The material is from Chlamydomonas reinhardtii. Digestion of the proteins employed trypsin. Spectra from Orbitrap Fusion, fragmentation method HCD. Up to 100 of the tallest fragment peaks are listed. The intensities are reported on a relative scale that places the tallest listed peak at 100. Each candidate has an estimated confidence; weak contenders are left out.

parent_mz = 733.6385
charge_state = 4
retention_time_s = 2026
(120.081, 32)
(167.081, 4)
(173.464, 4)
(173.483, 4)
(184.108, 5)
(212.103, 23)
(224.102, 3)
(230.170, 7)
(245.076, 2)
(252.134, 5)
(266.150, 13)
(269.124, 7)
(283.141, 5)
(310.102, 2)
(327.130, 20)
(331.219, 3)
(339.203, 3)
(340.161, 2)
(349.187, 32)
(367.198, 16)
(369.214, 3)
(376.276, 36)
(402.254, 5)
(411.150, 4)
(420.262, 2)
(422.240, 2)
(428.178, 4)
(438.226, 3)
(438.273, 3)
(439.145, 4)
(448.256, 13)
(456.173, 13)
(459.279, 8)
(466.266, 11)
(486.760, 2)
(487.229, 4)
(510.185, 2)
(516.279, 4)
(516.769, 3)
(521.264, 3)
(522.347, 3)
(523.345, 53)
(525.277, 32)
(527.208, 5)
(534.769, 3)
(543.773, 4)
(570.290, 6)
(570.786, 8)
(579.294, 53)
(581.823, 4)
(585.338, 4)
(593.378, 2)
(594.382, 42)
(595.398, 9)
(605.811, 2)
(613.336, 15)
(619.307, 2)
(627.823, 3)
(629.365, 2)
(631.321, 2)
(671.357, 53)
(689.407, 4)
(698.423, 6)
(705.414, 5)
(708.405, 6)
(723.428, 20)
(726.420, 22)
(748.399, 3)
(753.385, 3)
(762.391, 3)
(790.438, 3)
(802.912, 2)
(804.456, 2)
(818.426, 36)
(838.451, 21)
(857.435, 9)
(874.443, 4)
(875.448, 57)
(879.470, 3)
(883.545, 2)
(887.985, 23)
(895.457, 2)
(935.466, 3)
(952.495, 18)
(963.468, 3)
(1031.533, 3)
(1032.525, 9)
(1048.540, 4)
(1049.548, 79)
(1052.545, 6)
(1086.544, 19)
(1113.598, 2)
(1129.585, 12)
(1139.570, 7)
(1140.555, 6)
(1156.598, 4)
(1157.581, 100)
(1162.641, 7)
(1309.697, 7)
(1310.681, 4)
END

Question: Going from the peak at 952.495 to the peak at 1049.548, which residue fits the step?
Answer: Here the gap is 97.053, a match for proline (P) with its residue mass of 97.053.

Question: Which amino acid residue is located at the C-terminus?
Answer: That is lysine (K).

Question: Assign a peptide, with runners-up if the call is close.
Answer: (tmt)-TAGPDFGPNAPPATVFLPNDEAFK(tmt)
Assignment confidence: firm, 99%

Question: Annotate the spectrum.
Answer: y1 = 376.276; y2 = 523.345; y3 = 594.382; y4 = 723.428; y5 = 838.451; y6 = 952.495; y7 = 1049.548; y7^2+ = 525.277; y8 = 1162.641; y8^2+ = 581.823; y9 = 1309.697; y14^2+ = 887.985; b1 = 331.219; b2 = 402.254; b3 = 459.279; b5 = 671.357; b6 = 818.426; b7 = 875.448; b9 = 1086.544; b10 = 1157.581; y4-H2O = 705.414; y6-NH3 = 935.466; y7-H2O = 1031.533; y7-NH3 = 1032.525; y7-NH3^2+ = 516.769; y14-NH3^2+ = 879.470; b7-H2O = 857.435; b10-H2O = 1139.570; b10-NH3 = 1140.555; a10 = 1129.585; internal-PN-CO = 184.108; internal-PN = 212.103; internal-DE = 245.076; internal-APP = 266.150; internal-GPN = 269.124; internal-PNA = 283.141; internal-PND = 327.130; internal-GPNA = 340.161; internal-PPAT = 367.198; internal-PATV = 369.214; internal-PNDE = 456.173; internal-PPATV = 466.266; internal-PATVF = 516.279; internal-PNDEA = 527.208; internal-PPATVF = 613.336; internal-PATVFL = 629.365; F immonium = 120.081; tag ion = 230.170